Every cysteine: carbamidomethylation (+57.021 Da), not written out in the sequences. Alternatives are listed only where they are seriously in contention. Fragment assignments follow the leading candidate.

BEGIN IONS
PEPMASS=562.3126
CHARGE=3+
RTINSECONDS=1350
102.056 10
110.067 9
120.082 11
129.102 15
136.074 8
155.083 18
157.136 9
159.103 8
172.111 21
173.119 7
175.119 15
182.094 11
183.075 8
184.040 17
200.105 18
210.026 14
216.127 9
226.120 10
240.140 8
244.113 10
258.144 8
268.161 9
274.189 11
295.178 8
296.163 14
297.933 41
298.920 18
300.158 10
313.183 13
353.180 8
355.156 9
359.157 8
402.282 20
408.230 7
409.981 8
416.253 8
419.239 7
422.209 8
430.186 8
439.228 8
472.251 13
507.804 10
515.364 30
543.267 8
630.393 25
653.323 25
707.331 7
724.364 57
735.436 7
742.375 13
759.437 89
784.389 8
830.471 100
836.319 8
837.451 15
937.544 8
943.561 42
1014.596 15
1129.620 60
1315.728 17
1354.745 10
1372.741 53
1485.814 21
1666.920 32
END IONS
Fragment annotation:
y1 +R: 175.119
y2 +V: 274.189
y3 +K: 402.282
y4 +L: 515.364
y5 +D: 630.393
y6 +E: 759.437
y7 +A: 830.471
y8 +L: 943.561
y9 +A: 1014.596
y9++: 507.804
y10 +D: 1129.620
y12 +SV: 1315.728
y13 +G: 1372.741
y14 +L: 1485.814
b2 +QA: 200.105
b3 +L: 313.183
b8: 742.375
y13-H2O: 1354.745
b2-H2O: 182.094
b2-NH3: 183.075
b3-H2O: 295.178
b3-NH3: 296.163
b4-NH3: 353.180
b5-H2O: 439.228
b7-H2O: 653.323
b8-H2O: 724.364
b9-H2O: 837.451
a2: 172.111
int LGS: 258.144
int DAL: 300.158
int GSVD: 359.157
imm. E: 102.056
Sequence: QALGSVDALAEDLKVR
Match confidence: 99%
Molecular formula: C72H125N21O25 | Calculated mass: 1683.9155 Da | Share of listed intensity explained: 68% | Bond coverage: 13 of 15 | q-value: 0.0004 | Stretches of unproven order: Q1-A2, S5-V6

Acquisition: The sample comes from Bacillus thuringiensis. Cleavage enzyme: trypsin. Spectra were acquired on TripleTOF 6600.